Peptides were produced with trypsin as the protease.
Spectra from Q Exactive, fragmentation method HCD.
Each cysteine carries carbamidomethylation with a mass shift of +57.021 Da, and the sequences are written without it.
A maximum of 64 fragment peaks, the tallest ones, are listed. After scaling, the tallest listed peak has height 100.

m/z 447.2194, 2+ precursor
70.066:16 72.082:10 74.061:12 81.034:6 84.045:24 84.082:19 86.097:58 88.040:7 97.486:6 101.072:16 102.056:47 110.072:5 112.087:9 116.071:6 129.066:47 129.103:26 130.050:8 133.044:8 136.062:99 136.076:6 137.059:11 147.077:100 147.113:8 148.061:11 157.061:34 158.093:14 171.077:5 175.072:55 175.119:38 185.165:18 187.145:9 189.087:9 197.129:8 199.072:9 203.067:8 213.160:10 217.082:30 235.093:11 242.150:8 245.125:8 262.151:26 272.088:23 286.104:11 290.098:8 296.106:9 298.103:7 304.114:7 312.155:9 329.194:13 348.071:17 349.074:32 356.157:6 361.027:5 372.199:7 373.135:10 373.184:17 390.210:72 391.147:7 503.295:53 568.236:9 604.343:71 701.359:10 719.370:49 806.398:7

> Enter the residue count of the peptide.
8 amino acid residues.

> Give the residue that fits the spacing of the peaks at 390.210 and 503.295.
It works out to 113.085, which fits leucine or isoleucine (L/I) (residue mass 113.084).

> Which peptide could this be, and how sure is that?
SSDTIQSR (firm)

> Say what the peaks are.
{"175.12": "y1", "262.15": "y2", "390.21": "y3", "503.30": "y4", "604.34": "y5", "719.37": "y6", "806.40": "y7", "175.07": "b2", "290.10": "b3", "391.15": "b4", "158.09": "y1-NH3", "245.13": "y2-NH3", "372.20": "y3-H2O", "373.18": "y3-NH3", "701.36": "y6-H2O", "157.06": "b2-H2O", "272.09": "b3-H2O", "373.14": "b4-H2O", "147.08": "a2", "189.09": "internal DT-CO", "199.07": "internal DT-H2O", "203.07": "internal SD", "217.08": "internal DT", "242.15": "internal IQ", "286.10": "internal SDT-H2O", "304.11": "internal SDT", "74.06": "Imm-T", "84.05": "Imm-Q-NH3", "86.10": "Imm-L/I", "88.04": "Imm-D", "101.07": "Imm-Q", "112.09": "Imm-R-NH3"}

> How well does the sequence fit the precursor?
By calculation the m/z is 447.2198, which means an error of -0.9 ppm.